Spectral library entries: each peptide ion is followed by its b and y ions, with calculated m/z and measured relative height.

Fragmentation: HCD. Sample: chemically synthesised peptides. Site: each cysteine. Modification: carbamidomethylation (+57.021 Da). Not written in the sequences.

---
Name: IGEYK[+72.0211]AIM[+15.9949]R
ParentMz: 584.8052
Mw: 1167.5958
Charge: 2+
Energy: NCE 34
mass_to_charge: [171.1128, 175.1190, 300.1554, 435.2311, 463.2187, 663.3348, 706.3916, 869.4550, 994.4914, 998.4976, 1055.5190]
relInt: [21, 100, 99, 35, 24, 35, 81, 78, 10, 15, 84]
assignment: ["b2", "y1", "b3", "y6++", "b4", "b5", "y5", "y6", "b8", "y7", "y8"]

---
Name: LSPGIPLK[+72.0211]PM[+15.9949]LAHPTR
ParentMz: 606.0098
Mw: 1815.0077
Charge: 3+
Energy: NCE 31
mass_to_charge: [175.1190, 201.1234, 255.6428, 298.1761, 355.1976, 373.2194, 421.2211, 468.2816, 469.7475, 510.2783, 569.8055, 581.3154, 674.8739, 678.4185, 694.3995, 722.4050, 731.4160, 841.4349, 938.4877, 1138.6038]
relInt: [77, 61, 13, 7, 33, 53, 4, 24, 20, 40, 18, 12, 88, 15, 10, 4, 10, 3, 100, 12]
assignment: ["y1", "b2", "y4++", "b3", "b4", "y3", "y7++", "b5", "y8++", "y4", "y9++", "y5", "y11++", "b7", "y6", "b13++", "y12++", "y7", "y8", "y9"]

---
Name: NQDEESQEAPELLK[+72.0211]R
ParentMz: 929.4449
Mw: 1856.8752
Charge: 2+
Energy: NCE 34
mass_to_charge: [175.1190, 243.1088, 358.1357, 375.2350, 487.1783, 488.3191, 514.2928, 601.4032, 616.2209, 827.4985, 898.5356, 1027.5782, 1155.6368, 1242.6688, 1371.7114, 1500.7540, 1615.7810]
relInt: [35, 28, 16, 20, 9, 14, 5, 14, 5, 100, 61, 49, 23, 55, 26, 11, 28]
assignment: ["y1", "b2", "b3", "y2", "b4", "y3", "y8++", "y4", "b5", "y6", "y7", "y8", "y9", "y10", "y11", "y12", "y13"]